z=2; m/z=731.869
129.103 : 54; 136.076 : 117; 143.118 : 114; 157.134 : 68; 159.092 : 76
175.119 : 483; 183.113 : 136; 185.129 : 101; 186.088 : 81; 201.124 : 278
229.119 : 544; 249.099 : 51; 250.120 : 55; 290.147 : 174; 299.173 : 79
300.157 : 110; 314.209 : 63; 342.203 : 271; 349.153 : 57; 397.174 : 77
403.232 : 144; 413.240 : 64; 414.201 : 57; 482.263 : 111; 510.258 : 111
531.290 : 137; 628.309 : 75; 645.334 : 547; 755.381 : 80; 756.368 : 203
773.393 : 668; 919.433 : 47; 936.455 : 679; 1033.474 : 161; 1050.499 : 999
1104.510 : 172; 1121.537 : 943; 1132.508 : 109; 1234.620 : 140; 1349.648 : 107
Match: LDIANYQNQLDR
Estimated probability: 99%
Runners-up: none
Chemical formula: C62H99N19O22
Bonds covered: 11 of 11
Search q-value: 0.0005
Residues whose order the peaks leave open: none
Labelled peaks: 175.119 = y1; 290.147 = y2; 403.232 = y3; 531.290 = y4; 645.334 = y5; 773.393 = y6; 936.455 = y7; 1050.499 = y8; 1121.537 = y9; 1234.620 = y10; 1349.648 = y11; 229.119 = b2; 342.203 = b3; 413.240 = b4; 628.309 = y5-NH3; 755.381 = y6-H2O; 756.368 = y6-NH3; 919.433 = y7-NH3; 1033.474 = y8-NH3; 1104.510 = y9-NH3; 510.258 = b5-NH3; 201.124 = a2; 314.209 = a3; 157.134 = int. IA-CO; 185.129 = int. IA; 186.088 = int. AN; 299.173 = int. IAN; 300.157 = int. DIA; 349.153 = int. ANY; 414.201 = int. DIAN; 136.076 = Y immonium

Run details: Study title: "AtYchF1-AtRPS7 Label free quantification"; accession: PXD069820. The origin of the sample is Arabidopsis thaliana. Total protein from 11-day-old whole seedlings, chloroform-methanol precipitation, urea lysis, DTT/iodoacetamide, overnight tryptic digestion, C18 desalting; label-free LC-MS/MS on an Orbitrap Fusion Lumos. Conditions of this sample: material: whole seedlings; time: 11 days old. Digestion enzyme: trypsin. Instrument: Orbitrap Fusion Lumos, HCD.